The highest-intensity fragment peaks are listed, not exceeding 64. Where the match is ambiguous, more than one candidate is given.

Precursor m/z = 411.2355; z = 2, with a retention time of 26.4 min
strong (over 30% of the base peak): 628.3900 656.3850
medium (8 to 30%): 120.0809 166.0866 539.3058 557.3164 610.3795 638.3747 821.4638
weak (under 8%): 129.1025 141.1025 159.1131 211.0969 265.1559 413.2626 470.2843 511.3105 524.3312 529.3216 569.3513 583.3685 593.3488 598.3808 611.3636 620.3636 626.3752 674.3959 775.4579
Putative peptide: RKGAGSVF
Match probability: 0.98
Other candidates: none
Intensity explained: 83%; Neutral mass: 820.456 Da
Fragment annotation: 120.0809 is immonium F, 166.0866 is y1, 265.1559 is y2, 413.2626 is b4, 470.2843 is b5, 529.3216 is a6, 539.3058 is b6-H2O, 557.3164 is b6, 628.3900 is a7, 638.3747 is b7-H2O, 656.3850 is b7, 821.4638 is precursor

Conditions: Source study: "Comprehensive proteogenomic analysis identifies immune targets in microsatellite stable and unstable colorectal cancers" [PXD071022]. The specimen is from Homo sapiens. Conditions of this sample: material: primary tumor tissue (colon); clinical group: colorectal adenocarcinoma; extract: HLA class I peptides (W6/32 immunoprecipitation). The analysis was done without digesting the sample with a protease. The instrument was Orbitrap Ascend.